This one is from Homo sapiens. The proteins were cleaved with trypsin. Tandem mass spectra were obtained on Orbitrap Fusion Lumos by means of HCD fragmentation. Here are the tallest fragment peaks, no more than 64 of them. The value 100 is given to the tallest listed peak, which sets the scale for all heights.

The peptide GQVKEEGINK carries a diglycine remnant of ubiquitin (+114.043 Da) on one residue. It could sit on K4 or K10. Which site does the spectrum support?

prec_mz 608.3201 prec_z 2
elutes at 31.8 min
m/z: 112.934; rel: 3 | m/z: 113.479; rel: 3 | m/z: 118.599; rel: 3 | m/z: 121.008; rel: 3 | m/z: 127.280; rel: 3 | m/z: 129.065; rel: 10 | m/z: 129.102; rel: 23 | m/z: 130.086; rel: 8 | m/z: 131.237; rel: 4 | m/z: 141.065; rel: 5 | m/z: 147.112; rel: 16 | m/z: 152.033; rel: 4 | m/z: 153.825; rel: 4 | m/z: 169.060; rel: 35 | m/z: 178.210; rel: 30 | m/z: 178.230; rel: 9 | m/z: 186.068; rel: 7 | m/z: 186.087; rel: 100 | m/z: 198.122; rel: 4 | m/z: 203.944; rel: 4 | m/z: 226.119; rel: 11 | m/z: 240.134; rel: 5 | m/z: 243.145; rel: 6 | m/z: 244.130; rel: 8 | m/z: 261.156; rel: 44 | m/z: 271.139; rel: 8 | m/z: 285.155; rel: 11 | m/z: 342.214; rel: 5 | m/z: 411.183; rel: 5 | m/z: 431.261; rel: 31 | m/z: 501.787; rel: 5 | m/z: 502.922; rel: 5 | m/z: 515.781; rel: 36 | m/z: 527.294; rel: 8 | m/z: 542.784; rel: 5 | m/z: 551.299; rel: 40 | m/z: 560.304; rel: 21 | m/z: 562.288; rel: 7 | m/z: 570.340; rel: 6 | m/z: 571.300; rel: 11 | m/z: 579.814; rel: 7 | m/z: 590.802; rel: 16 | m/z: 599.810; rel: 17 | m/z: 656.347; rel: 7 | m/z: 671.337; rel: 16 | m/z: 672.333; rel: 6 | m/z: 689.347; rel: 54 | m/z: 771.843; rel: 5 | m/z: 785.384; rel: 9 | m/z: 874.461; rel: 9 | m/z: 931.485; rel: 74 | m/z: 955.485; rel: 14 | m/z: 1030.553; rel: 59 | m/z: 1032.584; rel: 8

The answer is K4, corresponding to GQVK(gg)EEGINK. K4 fits y4 at 431.261, y5 at 560.304 and y6 at 689.347; the alternative, K10, fails to.

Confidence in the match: 99%
Matched peaks: 147.112 -> y1 | 261.156 -> y2 | 431.261 -> y4 | 560.304 -> y5 | 689.347 -> y6 | 931.485 -> y7 | 1030.553 -> y8 | 515.781 -> y8^2 | 579.814 -> y9^2 | 186.087 -> b2 | 285.155 -> b3 | 527.294 -> b4 | 785.384 -> b6 | 955.485 -> b8 | 129.102 -> y1-H2O | 130.086 -> y1-NH3 | 243.145 -> y2-H2O | 244.130 -> y2-NH3 | 671.337 -> y6-H2O | 571.300 -> y9-NH3^2 | 169.060 -> b2-NH3 | 599.810 -> precursor-NH3^2 | 342.214 -> int. VK(gg)